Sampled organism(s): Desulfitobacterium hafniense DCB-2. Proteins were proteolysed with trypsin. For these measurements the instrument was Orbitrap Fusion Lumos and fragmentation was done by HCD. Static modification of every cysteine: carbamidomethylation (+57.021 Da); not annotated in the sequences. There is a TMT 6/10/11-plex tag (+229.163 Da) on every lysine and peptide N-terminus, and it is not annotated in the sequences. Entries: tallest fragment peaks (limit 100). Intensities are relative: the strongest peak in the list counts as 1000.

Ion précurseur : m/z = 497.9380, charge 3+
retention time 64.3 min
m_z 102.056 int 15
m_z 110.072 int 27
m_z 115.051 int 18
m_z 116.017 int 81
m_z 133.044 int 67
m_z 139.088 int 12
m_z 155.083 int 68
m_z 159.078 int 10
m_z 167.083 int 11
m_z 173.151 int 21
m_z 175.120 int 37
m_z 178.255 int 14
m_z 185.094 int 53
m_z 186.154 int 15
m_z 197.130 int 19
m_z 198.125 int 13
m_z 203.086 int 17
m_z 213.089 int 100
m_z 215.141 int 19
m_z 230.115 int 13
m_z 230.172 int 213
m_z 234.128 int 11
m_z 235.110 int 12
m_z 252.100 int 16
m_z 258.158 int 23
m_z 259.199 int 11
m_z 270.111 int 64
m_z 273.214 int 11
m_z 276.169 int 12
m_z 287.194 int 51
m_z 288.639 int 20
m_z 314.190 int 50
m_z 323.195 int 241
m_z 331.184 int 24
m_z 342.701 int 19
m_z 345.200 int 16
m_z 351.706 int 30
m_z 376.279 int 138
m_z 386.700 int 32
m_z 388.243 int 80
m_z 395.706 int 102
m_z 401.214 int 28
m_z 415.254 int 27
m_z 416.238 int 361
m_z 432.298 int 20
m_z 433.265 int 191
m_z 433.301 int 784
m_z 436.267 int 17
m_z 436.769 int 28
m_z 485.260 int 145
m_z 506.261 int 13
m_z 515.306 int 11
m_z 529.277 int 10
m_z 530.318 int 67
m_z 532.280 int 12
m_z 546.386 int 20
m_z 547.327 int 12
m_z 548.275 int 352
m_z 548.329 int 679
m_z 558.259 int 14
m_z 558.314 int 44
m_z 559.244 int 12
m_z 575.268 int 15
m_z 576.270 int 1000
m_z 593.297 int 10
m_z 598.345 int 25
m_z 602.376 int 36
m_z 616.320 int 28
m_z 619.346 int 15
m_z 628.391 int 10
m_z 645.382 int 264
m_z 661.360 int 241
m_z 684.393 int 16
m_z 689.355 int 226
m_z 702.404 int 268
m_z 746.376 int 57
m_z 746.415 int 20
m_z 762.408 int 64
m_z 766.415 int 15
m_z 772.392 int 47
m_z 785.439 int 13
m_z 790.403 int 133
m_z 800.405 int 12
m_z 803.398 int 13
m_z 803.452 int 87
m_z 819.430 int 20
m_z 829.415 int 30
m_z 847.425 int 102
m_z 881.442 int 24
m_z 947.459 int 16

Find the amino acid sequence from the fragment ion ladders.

The 3+ precursor ion, m/z 497.9380, has neutral mass 1490.792 Da.

With water plus a proton (19.018) as the starting point, the y ladder from the C-terminus reads:
y1 376.279: +357.261 = K(+229.16)
y2 433.301: +57.022 = G
y3 548.329: +115.028 = D
y4 645.382: +97.053 = P
y5 702.404: +57.022 = G
y6 803.452: +101.048 = T
Gap from the last y ion to MH+: 688.35 = residues not identified by this step

The b ladder begins at 1.007 (a proton) and is read from the N-terminus:
b1 287.194: +286.187 = G with the terminal +229.16
b2 416.238: +129.044 = E
b3 576.270: +160.032 = C(+57.02)
b4 689.355: +113.085 = L/I
b5 790.403: +101.048 = T
b6 847.425: +57.022 = G

The spectrum matches GECITGPDGK, whose calculated mass is 1490.780 Da. Caveat: nothing in these steps tells L from I.

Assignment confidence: confident
Labelled peaks: 376.279 is y1; 433.301 is y2; 548.329 is y3; 645.382 is y4; 323.195 is y4++; 702.404 is y5; 351.706 is y5++; 803.452 is y6; 287.194 is b1; 416.238 is b2; 576.270 is b3; 689.355 is b4; 790.403 is b5; 847.425 is b6; 530.318 is y3-H2O; 314.190 is y4-H2O++; 684.393 is y5-H2O; 342.701 is y5-H2O++; 785.439 is y6-H2O; 558.259 is b3-H2O; 772.392 is b5-H2O; 829.415 is b6-H2O; 259.199 is a1; 388.243 is a2; 548.275 is a3; 661.360 is a4; 762.408 is a5; 819.430 is a6; 155.083 is internal-GP; 159.078 is internal-TG; 185.094 is internal-PD-CO; 197.130 is internal-IT-H2O; 213.089 is internal-PD; 215.141 is internal-IT; 270.111 is internal-GPD; 102.056 is imm E; 133.044 is imm C(cam); 230.172 is intact tag